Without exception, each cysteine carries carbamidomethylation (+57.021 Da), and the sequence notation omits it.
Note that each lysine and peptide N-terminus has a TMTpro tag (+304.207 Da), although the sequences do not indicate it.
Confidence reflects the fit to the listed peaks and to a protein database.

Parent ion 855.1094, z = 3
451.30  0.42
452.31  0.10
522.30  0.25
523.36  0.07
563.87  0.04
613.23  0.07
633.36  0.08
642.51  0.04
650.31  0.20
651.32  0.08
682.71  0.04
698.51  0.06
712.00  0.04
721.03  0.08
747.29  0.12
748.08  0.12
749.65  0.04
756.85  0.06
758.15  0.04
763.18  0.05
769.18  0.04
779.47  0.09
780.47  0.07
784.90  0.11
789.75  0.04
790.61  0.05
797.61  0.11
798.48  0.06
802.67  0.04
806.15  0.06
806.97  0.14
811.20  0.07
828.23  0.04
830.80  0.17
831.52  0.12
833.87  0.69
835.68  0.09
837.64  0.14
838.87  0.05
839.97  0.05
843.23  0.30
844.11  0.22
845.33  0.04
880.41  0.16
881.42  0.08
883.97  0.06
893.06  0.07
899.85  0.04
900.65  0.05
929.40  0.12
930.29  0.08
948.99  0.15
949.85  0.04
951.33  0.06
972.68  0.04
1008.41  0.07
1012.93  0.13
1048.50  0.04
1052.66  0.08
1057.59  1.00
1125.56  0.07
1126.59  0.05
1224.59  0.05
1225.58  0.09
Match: SLS[Phospho]EQPVVDTATATEQAK (prob. 75%); S[Phospho]LSEQPVVDTATATEQAK (prob. 20%)
Same sequence; the site is what is uncertain.
Protein match: Negative elongation factor E (Nelfe, P19426); Protein's organism: Mus musculus
Fragment ions for the leading candidate: {"y(1)": 451.30, "y(1) 13C": 452.31, "y(2)": 522.30, "y(2) 13C": 523.36, "y(3)-NH3": 633.36, "y(3)": 650.31, "y(3) 13C": 651.32, "b(11)-H2O 2+": 747.29, "y(4)": 779.47, "b(12) 2+": 806.97, "b(5)-H3PO4": 831.52, "b(13)-H2O 2+": 833.87, "y(5)": 880.41, "y(5) 13C": 881.42, "b(14) 2+": 893.06, "b(5)": 929.40, "b(5) 13C": 930.29, "y(7)": 1052.66, "b(7)": 1125.56}

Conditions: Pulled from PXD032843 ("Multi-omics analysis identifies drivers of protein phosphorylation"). Material from Mus musculus was analysed. Sample details: strain: Collaborative Cross strains (mixed in multiplex); material: kidney; treatment: fasted 6 hours; extract: Fe-NTA phosphopeptide enrichment; multiplexed samples: male and female mice of 58 Collaborative Cross strains plus pooled reference. Proteolytic enzyme: trypsin. The technique used to fragment the peptides was CID. Fragment m/z values are accurate only to about 0.5.